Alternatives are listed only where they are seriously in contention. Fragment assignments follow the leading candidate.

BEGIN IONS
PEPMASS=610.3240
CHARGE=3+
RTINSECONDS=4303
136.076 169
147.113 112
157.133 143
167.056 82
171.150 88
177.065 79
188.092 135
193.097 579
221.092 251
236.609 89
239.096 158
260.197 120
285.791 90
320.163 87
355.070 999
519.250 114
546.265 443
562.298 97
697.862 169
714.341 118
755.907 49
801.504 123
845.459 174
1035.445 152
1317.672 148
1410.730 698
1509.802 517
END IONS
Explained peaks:
147.113  y1 +K
260.197  y2 +I
1410.730  y13
1509.802  y14 +V
221.092  b2 +GY
320.163  b3 +V
193.097  a2
136.076  Imm-Y
Putative peptide: GYVVTNNHVVDNASVIK
Confidence: 0.90
Close rivals: -
Calculated monoisotopic mass: 1827.9479 Da | Share of listed intensity explained: 42% | Bonds covered: 5 of 16

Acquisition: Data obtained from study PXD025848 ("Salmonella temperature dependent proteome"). Sample origin: Salmonella enterica subsp. enterica serovar Typhimurium str. 14028S. Experimental condition: strain: 14028s (NCTC 12023); genotype: wild type; material: whole cell lysate; treatment: growth temperature 20 °C; medium: LB medium. The proteins were cleaved with trypsin. The peptides were measured on Q Exactive.